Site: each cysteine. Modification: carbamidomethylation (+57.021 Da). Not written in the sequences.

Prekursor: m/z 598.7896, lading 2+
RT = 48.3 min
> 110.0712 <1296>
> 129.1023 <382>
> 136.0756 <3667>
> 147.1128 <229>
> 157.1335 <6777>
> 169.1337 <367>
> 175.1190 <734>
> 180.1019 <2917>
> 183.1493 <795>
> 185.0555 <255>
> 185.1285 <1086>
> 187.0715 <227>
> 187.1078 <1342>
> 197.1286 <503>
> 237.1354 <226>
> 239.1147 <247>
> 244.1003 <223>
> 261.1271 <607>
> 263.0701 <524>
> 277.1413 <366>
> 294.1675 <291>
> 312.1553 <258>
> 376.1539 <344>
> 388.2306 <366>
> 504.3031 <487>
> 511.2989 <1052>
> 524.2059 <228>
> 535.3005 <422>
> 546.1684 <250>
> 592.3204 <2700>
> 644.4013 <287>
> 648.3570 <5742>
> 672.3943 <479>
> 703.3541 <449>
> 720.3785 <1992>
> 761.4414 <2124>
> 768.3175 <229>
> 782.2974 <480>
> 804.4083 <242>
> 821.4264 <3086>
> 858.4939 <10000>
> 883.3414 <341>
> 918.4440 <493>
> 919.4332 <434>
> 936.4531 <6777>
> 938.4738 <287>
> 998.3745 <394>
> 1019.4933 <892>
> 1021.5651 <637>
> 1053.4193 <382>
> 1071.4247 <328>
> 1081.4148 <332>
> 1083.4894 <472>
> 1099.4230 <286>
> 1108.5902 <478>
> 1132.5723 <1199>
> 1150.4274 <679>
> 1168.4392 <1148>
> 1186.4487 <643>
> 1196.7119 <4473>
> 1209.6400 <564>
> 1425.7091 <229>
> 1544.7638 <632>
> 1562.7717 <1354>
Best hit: LM(+15.99)DTQGFNVR, 99%
PTMs: oxidation on M2
Formula: C50H81N15O17S
Theoretical neutral mass: 1195.5656 Da
Precursor error: -0.8 ppm
Cleavages seen: 8 of 9
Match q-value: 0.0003
Ions assigned: 175.1190 (y1); 197.1286 (b2-CH4SO); 261.1271 (b2); 312.1553 (b3-CH4SO); 376.1539 (b3); 388.2306 (y3); 535.3005 (y4); 592.3204 (y5); 703.3541 (y6-NH3); 720.3785 (y6); 821.4264 (y7); 918.4440 (y8-H2O); 919.4332 (y8-NH3); 936.4531 (y8); 1019.4933 (y9-CH4SO); 1083.4894 (y9)

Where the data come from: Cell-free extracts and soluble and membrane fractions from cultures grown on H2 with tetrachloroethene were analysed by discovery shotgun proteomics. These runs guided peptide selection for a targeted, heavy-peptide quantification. The sample was digested using trypsin. The instrument used was Orbitrap Exploris 480.